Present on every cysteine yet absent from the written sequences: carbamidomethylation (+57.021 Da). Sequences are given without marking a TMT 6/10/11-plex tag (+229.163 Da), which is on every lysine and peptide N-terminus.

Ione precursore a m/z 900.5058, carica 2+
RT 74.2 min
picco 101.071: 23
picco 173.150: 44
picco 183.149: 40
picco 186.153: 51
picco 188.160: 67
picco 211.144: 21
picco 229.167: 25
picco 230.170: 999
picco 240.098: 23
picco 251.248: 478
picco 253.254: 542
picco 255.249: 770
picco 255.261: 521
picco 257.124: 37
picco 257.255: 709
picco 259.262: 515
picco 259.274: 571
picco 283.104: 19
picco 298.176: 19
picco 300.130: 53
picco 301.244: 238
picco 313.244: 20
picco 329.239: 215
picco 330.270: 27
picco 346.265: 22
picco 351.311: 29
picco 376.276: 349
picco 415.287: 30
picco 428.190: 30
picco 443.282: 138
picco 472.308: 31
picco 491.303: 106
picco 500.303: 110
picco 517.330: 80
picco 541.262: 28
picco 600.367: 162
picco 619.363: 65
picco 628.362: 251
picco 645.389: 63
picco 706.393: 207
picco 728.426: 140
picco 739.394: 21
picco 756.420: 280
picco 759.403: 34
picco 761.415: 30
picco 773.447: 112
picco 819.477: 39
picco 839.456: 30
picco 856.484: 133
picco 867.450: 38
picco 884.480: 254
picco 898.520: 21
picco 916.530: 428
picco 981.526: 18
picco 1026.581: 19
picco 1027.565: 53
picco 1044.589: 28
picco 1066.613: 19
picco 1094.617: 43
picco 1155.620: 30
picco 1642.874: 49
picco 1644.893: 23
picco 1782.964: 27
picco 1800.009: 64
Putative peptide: VNGQQQPLSQDK
Probability correct: 99%
Theoretical neutral mass: 1798.9943 Da
Precursor mass error: +1.5 ppm
Share of listed intensity explained: 48%
Cleavages seen: 11 of 11
Protein match: Vitellogenin (MGAL_10B083961, A0A8B6F3S5)
Location: 2331-2342
Species: Mytilus galloprovincialis
Residues the ladder does not order: none
Matched peaks: y1 (376.276), y2 (491.303), y3 (619.363), y4 (706.393), y5 (819.477), y6 (916.530), y7 (1044.589), b1 (329.239), b2 (443.282), b3 (500.303), b4 (628.362), b5 (756.420), b6 (884.480), b7 (981.526), b8 (1094.617), y6-H2O (898.520), y7-H2O (1026.581), y7-NH3 (1027.565), y8-NH3 (1155.620), b5-NH3 (739.394), b6-NH3 (867.450), a1 (301.244), a2 (415.287), a3 (472.308), a4 (600.367), a5 (728.426), a6 (856.484), prec (1800.009), internal PLS (298.176), internal NGQ (300.130), internal NGQQ (428.190), internal PLSQD (541.262), imm Q (101.071), whole tag (230.170)

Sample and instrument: The material is from Mytilus galloprovincialis. Sample details: material: oocytes; multiplexed conditions: seawater control, DMSO 1.5 M, ethylene glycol 1.5 M, each cryoprotectant with flash freezing or monitored slow freezing; fraction: 4. Digestion protease: trypsin. The spectra were recorded on LTQ Orbitrap Elite.